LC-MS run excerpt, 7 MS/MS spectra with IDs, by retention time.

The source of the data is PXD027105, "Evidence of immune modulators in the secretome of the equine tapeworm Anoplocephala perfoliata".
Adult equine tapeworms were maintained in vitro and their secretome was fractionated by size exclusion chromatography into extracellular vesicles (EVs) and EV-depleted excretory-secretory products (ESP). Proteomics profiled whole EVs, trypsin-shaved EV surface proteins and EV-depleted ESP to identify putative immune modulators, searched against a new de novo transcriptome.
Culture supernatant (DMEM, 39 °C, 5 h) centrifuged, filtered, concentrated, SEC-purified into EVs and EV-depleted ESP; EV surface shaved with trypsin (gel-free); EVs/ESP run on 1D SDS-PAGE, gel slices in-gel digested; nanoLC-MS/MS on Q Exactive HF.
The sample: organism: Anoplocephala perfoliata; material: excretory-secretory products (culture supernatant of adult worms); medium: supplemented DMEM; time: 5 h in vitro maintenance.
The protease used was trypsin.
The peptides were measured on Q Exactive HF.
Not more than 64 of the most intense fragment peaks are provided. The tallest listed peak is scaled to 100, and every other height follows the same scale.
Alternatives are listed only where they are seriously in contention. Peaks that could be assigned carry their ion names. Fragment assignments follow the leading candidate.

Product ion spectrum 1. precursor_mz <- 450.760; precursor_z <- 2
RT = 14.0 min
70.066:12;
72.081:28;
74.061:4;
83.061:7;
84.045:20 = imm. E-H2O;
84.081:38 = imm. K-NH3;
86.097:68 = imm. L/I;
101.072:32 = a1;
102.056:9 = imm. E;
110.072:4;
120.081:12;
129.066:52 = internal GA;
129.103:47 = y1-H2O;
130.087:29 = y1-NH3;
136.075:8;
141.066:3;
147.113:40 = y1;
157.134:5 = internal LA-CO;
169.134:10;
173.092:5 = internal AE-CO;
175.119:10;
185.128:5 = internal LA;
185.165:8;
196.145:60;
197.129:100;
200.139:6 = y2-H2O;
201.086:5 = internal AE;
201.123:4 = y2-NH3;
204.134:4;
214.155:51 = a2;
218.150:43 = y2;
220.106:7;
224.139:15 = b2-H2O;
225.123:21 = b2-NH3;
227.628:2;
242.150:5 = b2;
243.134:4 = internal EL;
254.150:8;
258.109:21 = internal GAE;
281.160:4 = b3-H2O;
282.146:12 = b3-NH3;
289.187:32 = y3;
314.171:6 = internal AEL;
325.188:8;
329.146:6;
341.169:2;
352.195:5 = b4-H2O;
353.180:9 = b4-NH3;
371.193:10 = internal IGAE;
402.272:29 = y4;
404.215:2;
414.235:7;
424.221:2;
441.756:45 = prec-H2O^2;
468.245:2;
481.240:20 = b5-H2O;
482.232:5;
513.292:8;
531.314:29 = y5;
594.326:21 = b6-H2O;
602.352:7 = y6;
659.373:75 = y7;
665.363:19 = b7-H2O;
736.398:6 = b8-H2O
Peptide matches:
1. QIGAELAAK - 99%
Molecular formula: C39H69N11O13 | Calculated mass: 899.5076 Da | Share of listed intensity explained: 72% | Bond coverage: 7 of 8 | Stretches of unproven order: Q1-I2

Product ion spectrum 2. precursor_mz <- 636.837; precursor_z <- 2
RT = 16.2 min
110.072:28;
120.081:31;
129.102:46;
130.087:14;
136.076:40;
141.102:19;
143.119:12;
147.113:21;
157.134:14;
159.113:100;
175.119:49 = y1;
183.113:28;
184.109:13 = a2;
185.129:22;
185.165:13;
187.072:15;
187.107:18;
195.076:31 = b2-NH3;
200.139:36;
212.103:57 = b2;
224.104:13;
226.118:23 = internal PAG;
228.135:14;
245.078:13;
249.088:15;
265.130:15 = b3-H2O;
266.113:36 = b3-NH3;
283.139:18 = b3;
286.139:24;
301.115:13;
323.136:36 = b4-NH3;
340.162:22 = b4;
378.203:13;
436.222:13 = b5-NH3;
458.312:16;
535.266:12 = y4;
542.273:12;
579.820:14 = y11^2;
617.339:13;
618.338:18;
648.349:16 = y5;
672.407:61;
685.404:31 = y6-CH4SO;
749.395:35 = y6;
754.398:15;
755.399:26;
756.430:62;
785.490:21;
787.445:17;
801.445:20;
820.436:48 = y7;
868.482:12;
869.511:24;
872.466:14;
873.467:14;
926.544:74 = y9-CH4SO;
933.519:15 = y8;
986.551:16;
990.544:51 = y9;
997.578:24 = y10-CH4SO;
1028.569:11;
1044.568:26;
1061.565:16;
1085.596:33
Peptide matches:
1. NPAGLATLM[+15.9949]VNR - 99%
Molecular formula: C53H93N17O17S | Calculated mass: 1271.6656 Da | Share of listed intensity explained: 38% | Bond coverage: 9 of 11 | Stretches of unproven order: M9-N11

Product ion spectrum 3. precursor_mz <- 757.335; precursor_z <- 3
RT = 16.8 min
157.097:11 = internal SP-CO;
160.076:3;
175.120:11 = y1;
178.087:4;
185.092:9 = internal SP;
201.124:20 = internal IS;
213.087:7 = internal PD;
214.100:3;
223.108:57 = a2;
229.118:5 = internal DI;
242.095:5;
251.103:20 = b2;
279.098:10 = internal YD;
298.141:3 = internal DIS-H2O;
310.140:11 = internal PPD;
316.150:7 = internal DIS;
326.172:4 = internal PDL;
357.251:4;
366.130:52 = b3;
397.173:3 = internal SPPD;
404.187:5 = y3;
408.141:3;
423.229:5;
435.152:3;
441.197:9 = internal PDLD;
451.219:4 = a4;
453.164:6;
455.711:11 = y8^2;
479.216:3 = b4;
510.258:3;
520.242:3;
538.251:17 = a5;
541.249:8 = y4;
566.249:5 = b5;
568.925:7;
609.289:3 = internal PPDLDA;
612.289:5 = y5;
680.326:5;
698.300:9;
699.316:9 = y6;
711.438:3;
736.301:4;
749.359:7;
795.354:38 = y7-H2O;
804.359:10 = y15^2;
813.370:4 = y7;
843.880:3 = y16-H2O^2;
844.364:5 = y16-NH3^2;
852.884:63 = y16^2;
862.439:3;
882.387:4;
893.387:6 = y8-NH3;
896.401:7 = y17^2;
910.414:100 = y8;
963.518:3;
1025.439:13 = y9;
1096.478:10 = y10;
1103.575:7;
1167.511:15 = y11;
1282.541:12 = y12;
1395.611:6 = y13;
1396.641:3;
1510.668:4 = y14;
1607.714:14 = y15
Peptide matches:
1. SYDISPPDLDAADPNSAHNDR - 99%
Molecular formula: C94H140N28O38 | Calculated mass: 2268.9883 Da | Share of listed intensity explained: 86% | Bond coverage: 18 of 20 | Stretches of unproven order: S1-Y2, N19-D20

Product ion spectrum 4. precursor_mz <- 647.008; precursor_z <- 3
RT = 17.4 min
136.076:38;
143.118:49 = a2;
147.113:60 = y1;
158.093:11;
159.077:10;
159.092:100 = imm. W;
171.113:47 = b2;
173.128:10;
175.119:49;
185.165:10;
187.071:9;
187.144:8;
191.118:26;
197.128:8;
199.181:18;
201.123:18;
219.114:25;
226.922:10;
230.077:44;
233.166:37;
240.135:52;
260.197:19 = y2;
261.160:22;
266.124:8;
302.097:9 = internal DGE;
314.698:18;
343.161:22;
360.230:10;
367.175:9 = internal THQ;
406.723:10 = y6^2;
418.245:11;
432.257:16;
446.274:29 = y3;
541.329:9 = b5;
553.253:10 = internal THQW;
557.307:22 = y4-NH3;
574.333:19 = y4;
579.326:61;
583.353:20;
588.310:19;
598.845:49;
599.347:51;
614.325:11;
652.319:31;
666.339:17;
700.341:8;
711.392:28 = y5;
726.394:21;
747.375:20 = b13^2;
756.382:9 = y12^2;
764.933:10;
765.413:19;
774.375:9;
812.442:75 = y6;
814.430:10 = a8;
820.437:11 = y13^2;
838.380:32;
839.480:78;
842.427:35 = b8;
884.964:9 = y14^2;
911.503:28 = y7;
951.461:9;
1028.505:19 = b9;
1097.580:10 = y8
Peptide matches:
1. VAEKIDGEWVTHQWLK - 99%
Molecular formula: C90H135N23O25 | Calculated mass: 1937.9999 Da | Share of listed intensity explained: 41% | Bond coverage: 12 of 15 | Stretches of unproven order: V1-A2, D6-E8

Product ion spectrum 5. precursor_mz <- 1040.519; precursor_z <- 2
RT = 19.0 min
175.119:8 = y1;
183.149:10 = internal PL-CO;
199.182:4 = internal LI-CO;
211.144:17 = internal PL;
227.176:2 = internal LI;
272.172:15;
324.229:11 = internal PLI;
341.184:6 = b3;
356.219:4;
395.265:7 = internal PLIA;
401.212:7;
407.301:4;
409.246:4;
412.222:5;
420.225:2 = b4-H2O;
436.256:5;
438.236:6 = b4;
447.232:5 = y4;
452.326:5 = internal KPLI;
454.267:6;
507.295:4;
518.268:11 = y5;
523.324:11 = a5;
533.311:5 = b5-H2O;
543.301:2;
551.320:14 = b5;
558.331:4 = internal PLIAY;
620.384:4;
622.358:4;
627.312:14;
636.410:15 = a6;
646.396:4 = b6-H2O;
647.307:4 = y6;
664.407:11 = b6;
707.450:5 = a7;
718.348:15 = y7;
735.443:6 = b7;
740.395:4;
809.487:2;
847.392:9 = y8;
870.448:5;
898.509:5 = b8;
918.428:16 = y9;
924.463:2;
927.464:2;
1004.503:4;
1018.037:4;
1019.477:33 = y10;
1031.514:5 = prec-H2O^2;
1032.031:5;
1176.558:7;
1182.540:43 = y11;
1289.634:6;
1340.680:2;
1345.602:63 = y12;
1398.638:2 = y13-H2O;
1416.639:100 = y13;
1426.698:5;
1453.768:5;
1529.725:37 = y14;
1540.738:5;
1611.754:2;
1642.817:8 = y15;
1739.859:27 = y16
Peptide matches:
1. [-17.0265]-QTKPLIAYYTAEAEAGNTR - 99%
Molecular formula: C92H142N24O31 | Calculated mass: 2079.0273 Da | Share of listed intensity explained: 80% | Bond coverage: 14 of 18 | Stretches of unproven order: Q1-K3, G16-T18

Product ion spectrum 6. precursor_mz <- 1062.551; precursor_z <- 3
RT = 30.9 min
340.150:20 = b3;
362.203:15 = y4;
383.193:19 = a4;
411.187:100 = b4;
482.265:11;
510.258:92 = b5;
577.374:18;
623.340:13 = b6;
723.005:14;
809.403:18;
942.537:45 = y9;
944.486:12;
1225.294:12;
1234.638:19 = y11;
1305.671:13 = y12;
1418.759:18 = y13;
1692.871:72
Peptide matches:
1. [-17.0265]-QIDAVLNTLGAEAFNGAVIAYEPIWAIGTGK - 90%
Molecular formula: C147H225N35O44 | Calculated mass: 3184.6445 Da | Share of listed intensity explained: 69% | Bond coverage: 9 of 30 | Stretches of unproven order: Q1-D3, N7-V18, Y21-E22, P23-I27, G28-K31

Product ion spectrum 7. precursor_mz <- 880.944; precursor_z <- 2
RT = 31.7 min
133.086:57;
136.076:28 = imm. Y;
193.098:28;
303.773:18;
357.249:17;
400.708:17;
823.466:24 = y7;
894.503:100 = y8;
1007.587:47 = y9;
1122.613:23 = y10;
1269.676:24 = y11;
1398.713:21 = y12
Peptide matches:
1. AAGYEFDIAFTSVLTR - 90%
Molecular formula: C81H121N19O25 | Calculated mass: 1759.8781 Da | Share of listed intensity explained: 66% | Bond coverage: 6 of 15 | Stretches of unproven order: A1-Y4, F10-R16